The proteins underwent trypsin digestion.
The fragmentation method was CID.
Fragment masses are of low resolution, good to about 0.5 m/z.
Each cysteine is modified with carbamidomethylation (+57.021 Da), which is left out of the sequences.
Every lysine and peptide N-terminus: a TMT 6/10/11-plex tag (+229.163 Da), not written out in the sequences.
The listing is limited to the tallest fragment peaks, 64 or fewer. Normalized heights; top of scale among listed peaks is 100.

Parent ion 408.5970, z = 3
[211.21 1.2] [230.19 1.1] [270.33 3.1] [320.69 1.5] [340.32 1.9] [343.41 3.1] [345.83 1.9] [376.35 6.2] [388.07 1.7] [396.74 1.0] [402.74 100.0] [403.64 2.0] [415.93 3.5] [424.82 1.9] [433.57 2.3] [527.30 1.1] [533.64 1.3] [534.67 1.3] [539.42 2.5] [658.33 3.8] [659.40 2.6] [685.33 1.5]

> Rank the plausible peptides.
- ALLGTYK 0.90

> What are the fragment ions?
270.33,y2++
343.41,b5++
376.35,y1
402.74,precursor-H2O+++
415.93,b6-H2O++
539.42,y2

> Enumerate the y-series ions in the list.
y1 and y2.

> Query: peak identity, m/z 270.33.
The annotation at m/z 270.33 is y2++, which stands for the last 2 residues (YK), charge 2+.

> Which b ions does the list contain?
b5.

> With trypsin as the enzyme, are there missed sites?
Missed cleavages: none.